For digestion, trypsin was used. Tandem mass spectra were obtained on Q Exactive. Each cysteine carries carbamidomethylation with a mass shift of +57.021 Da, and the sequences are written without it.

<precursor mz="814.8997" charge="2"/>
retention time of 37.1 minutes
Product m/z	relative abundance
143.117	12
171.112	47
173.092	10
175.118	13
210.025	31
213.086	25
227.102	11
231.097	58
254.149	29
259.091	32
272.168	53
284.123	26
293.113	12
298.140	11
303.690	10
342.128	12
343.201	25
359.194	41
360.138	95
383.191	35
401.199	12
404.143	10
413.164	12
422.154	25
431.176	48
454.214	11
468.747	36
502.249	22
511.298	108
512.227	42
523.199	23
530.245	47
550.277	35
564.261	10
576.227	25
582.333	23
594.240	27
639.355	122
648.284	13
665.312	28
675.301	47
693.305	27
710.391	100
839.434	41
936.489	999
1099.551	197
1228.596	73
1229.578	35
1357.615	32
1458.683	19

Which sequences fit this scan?
VATEEYPEAGAPAAPR (0.99)

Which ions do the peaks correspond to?
* 143.117 = a2
* 171.112 = b2
* 173.092 = int. AT
* 175.118 = y1
* 213.086 = int. TE-H2O
* 227.102 = int. PE
* 231.097 = int. TE
* 254.149 = b3-H2O
* 259.091 = int. EE
* 272.168 = y2
* 293.113 = int. EY
* 298.140 = int. PEA
* 342.128 = int. TEE-H2O
* 360.138 = int. TEE
* 383.191 = b4-H2O
* 401.199 = b4
* 404.143 = int. EEY-H2O
* 422.154 = int. EEY
* 431.176 = int. ATEE
* 468.747 = y10++
* 502.249 = a5
* 511.298 = y5
* 512.227 = b5-H2O
* 523.199 = int. TEEY
* 530.245 = b5
* 550.277 = y11++
* 582.333 = y6
* 639.355 = y7
* 665.312 = a6
* 675.301 = b6-H2O
* 693.305 = b6
* 710.391 = y8
* 839.434 = y9
* 936.489 = y10
* 1099.551 = y11
* 1228.596 = y12
* 1357.615 = b14
* 1458.683 = y14

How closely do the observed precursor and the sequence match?
Against the calculated m/z of 814.8994, the error is +0.4 ppm.